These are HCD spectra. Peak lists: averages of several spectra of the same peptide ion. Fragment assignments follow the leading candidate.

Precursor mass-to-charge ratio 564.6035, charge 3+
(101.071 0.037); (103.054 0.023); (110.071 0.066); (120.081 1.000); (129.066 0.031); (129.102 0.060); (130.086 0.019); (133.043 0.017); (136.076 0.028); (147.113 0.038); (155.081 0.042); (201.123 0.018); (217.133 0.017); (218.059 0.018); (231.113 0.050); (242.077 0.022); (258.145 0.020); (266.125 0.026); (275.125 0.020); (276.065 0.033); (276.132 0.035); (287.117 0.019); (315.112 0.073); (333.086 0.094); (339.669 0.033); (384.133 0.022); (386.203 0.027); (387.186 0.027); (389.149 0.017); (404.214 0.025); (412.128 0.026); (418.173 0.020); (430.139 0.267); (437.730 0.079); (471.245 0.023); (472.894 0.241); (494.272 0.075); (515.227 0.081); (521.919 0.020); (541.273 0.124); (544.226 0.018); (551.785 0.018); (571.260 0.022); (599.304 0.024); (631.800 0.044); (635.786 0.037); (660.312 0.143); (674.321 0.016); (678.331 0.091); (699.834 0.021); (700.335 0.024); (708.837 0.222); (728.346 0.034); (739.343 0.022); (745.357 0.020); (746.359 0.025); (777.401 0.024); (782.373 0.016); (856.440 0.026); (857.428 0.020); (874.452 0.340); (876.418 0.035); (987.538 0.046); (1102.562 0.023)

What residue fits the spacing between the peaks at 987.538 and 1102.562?
Between the peaks lies a gap of 115.024, matching aspartate (D), for which the residue mass is 115.027.

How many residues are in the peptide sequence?
15 amino acid residues.

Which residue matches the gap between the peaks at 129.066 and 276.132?
The step is 147.066; phenylalanine (F) has residue mass 147.068 and matches it.

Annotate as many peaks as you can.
{"y1": 147.113, "y3": 404.214, "y4": 541.273, "y5": 678.331, "y5²⁺": 339.669, "y6": 777.401, "y7": 874.452, "y7²⁺": 437.730, "y8": 987.538, "y8²⁺": 494.272, "y9": 1102.562, "y9²⁺": 551.785, "y10²⁺": 631.800, "y11²⁺": 660.312, "y12³⁺": 472.894, "y13²⁺": 782.373, "y13³⁺": 521.919, "b2": 129.066, "b3": 276.132, "y1-H2O": 129.102, "y1-NH3": 130.086, "y2-H2O": 258.145, "y3-H2O": 386.203, "y3-NH3": 387.186, "y7-H2O": 856.440, "y7-NH3": 857.428, "b12-H2O²⁺": 635.786, "a2": 101.071, "internal-PG": 155.081, "internal-GC[+57.0215]": 218.059, "internal-HQ": 266.125, "internal-HH": 275.125, "internal-C[+57.0215]D": 276.065, "internal-PGC[+57.0215]": 315.112, "internal-GC[+57.0215]D": 333.086, "internal-C[+57.0215]DI": 389.149, "internal-PGC[+57.0215]D": 430.139, "internal-PVHH": 471.245, "internal-PVHHQ": 599.304, "internal-PVHHQE": 728.346, "H immonium": 110.071, "F immonium": 120.081, "C(cam) immonium": 133.043}

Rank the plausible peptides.
GAFPGC[+57.0215]DIPVHHQEK
Match confidence: very strong, 99%